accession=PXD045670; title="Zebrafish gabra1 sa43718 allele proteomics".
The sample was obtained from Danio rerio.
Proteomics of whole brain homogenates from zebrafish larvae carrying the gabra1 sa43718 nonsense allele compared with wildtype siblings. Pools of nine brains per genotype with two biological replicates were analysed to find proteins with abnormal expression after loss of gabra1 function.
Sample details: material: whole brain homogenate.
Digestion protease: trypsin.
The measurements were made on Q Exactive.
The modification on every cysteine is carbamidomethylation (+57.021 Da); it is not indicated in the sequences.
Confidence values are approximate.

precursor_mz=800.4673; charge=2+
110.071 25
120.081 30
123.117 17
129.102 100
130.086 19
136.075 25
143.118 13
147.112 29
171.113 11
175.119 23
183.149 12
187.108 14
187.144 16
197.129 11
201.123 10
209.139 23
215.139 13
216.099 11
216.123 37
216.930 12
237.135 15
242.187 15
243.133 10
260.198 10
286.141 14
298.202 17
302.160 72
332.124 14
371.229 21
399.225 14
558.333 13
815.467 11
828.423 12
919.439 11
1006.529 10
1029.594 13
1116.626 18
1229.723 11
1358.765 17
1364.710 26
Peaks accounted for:
mz,ion
147.112,y1
260.198,y2
815.467,y7
1029.594,y9
1116.626,y10
1229.723,y11
1358.765,y12
242.187,b2
371.229,b3
129.102,y1-H2O
130.086,y1-NH3
399.225,y7-H2O^2
Best match: IKELSTLEALQNLK (prob. 0.99)
Monoisotopic mass: 1598.9243 Da
Error: -2.7 ppm
Intensity explained: 35%
Bond coverage: 7 of 13
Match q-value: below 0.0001
Source protein: Acidic leucine-rich nuclear phosphoprotein 32 family member E (anp32e, Q6NUW5)
Position in protein: 100-113
Precursor neutral mass: 1598.920 Da
Residues whose order the peaks leave open: I1-K2, T6-L7, E8-N12